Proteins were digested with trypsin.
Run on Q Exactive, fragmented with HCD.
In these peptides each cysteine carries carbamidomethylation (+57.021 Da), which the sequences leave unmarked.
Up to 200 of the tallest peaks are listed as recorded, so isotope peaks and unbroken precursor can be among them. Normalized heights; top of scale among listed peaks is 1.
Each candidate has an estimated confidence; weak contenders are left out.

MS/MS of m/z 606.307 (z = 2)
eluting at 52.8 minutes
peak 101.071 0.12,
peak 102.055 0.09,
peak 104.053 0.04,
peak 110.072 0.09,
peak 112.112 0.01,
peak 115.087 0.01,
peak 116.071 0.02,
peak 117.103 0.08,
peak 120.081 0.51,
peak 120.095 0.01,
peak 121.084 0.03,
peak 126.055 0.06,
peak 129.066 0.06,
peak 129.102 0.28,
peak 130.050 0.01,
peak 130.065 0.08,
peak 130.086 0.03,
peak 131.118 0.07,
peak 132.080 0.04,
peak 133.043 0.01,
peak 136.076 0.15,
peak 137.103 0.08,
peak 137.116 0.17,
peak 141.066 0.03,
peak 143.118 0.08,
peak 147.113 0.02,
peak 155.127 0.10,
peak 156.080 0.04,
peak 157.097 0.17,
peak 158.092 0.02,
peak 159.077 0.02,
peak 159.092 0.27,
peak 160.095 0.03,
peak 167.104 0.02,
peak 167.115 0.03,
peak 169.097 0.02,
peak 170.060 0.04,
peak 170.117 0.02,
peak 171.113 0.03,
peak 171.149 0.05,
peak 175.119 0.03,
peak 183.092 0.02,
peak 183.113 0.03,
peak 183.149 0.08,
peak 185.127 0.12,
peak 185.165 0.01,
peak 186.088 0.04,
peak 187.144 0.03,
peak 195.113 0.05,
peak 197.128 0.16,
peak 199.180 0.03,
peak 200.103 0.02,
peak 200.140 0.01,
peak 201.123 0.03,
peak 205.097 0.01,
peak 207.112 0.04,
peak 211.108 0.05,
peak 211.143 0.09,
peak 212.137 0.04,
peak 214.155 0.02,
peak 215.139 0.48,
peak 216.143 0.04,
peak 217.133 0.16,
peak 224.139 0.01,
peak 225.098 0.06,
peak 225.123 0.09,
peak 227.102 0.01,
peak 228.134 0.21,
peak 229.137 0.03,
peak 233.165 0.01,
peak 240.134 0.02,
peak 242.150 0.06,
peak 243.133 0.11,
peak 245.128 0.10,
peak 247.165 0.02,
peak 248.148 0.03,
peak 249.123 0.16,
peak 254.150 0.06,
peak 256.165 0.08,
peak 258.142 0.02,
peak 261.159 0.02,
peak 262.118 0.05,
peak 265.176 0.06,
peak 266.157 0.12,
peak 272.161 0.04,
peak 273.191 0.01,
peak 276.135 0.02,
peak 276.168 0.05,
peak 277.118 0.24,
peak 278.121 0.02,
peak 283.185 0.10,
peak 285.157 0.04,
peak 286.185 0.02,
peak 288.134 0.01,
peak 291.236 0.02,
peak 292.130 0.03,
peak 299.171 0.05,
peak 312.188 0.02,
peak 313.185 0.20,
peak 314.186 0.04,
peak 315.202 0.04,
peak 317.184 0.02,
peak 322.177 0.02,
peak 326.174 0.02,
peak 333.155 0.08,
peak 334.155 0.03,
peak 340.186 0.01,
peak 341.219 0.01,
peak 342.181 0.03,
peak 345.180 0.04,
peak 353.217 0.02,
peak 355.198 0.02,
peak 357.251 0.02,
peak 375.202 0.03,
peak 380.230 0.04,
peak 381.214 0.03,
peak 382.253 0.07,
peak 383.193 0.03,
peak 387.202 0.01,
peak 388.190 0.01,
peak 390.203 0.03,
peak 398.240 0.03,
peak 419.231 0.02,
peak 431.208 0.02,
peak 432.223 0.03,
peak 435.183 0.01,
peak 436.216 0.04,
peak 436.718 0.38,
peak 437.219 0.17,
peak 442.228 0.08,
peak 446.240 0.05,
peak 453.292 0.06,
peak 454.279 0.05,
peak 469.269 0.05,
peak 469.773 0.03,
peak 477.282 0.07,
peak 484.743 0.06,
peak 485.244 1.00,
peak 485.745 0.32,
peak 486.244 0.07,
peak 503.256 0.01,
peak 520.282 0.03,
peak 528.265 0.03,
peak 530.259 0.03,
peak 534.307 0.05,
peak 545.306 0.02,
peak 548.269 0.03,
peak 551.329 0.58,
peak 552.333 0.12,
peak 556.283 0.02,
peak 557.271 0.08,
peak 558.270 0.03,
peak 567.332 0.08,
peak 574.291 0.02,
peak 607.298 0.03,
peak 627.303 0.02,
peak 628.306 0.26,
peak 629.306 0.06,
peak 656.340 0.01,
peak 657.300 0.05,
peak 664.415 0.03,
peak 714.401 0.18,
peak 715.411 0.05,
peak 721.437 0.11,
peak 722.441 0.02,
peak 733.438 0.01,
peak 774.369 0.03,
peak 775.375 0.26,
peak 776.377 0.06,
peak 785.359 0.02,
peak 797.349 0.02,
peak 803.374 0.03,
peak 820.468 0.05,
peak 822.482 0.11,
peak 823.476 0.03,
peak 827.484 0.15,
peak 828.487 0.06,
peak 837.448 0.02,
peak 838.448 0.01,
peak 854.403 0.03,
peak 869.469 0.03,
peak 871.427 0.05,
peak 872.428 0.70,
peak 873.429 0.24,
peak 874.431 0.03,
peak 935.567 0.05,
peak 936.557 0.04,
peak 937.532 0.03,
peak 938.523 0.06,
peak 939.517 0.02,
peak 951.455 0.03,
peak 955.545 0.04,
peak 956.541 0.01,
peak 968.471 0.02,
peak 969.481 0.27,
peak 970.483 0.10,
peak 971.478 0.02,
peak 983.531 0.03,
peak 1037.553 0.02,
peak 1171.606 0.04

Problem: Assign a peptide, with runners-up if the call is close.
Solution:
1. ELPPFWEQR[Label:13C(6)15N(4)] 99%

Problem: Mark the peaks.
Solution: 101.071 immonium Q, 102.055 a1+, 120.081 immonium F, 121.084 immonium F isotope, 159.092 immonium W, 160.095 immonium W isotope, 167.115 y1-H2O+, 183.149 internal LP-CO, 185.127 y1+, 195.113 internal PP, 211.143 internal LP, 215.139 a2+, 216.143 a2+ isotope, 217.133 internal PF-CO, 225.123 b2-H2O+, 243.133 b2+, 245.128 internal PF, 312.188 a3+, 313.185 y2+, 314.186 y2+ isotope, 322.177 b3-H2O+, 334.155 internal FW, 340.186 b3+, 342.181 internal PPF, 388.190 y5++, 419.231 b4-H2O+, 431.208 internal PFW, 436.718 y6++, 437.219 y6++ isotope, 442.228 y3+, 485.244 y7++, 485.745 y7++ isotope, 486.244 y7++ 2nd isotope, 628.306 y4+, 629.306 y4+ isotope, 657.300 internal PPFWE, 775.375 y5+, 776.377 y5+ isotope, 785.359 internal PPFWEQ, 872.428 y6+, 873.429 y6+ isotope, 874.431 y6+ 2nd isotope, 969.481 y7+, 970.483 y7+ isotope, 971.478 y7+ 2nd isotope

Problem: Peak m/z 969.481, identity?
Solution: The annotation at m/z 969.481 is y7+, which stands for the last 7 residues (PPFWEQR), charge 1+.